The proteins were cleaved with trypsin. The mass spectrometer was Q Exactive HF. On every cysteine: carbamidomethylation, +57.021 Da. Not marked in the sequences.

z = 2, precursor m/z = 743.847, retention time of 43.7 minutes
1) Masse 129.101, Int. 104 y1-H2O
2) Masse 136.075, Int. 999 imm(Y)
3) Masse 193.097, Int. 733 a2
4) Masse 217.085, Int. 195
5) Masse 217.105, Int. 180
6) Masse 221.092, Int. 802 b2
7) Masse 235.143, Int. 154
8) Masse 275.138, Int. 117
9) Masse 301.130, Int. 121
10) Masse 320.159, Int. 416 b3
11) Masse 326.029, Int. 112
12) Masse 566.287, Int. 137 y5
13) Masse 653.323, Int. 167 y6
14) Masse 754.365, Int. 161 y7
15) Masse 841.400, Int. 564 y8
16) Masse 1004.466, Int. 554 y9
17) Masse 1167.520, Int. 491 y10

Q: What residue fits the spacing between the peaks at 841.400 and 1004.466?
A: Taking the difference yields 163.066, in agreement with tyrosine (Y), residue mass 163.063.

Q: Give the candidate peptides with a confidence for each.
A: GYVYYSTSGYQAK 99%

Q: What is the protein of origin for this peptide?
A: Glucosyltransferase-I (gtfB, P08987), residues 1075 to 1087.

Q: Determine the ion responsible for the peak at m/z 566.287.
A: Identity of m/z 566.287: y5 - the last 5 residues (GYQAK), charge 1+.